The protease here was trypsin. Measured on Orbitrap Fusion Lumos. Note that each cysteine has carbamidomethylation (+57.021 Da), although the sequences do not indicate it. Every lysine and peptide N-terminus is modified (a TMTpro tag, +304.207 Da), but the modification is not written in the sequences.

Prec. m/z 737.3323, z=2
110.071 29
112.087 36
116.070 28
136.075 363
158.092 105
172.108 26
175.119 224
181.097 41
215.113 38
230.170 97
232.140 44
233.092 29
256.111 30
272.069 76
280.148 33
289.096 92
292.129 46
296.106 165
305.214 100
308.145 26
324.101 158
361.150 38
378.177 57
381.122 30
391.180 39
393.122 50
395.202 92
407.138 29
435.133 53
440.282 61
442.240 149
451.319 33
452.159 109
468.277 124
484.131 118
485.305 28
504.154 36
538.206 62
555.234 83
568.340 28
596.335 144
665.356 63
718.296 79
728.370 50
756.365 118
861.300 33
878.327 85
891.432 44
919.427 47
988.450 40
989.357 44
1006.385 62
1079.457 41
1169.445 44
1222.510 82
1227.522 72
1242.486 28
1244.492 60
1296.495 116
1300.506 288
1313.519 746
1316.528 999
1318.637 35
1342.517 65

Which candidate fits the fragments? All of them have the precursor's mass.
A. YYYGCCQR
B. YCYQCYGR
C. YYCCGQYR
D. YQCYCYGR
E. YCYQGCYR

Answer: D

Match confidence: 99%
Peaks accounted for: immonium R-NH3 = 112.087, immonium Y = 136.075, y(1)-NH3 = 158.092, y(1) = 175.119, y(2)-NH3 = 215.113, y(2) = 232.140, whole tag = 305.214, y(3)-NH3 = 378.177, internal-CYG = 381.122, y(3) = 395.202, a(1) = 440.282, internal-QCY = 452.159, b(1) = 468.277, internal-CYC = 484.131, y(4)-NH3 = 538.206, y(4) = 555.234, a(2) = 568.340, b(2) = 596.335, y(5) = 718.296, a(3) = 728.370, b(3) = 756.365, y(6)-NH3 = 861.300, y(6) = 878.327, a(4) = 891.432, b(4) = 919.427, y(7)-NH3 = 989.357, y(7) = 1006.385, b(5) = 1079.457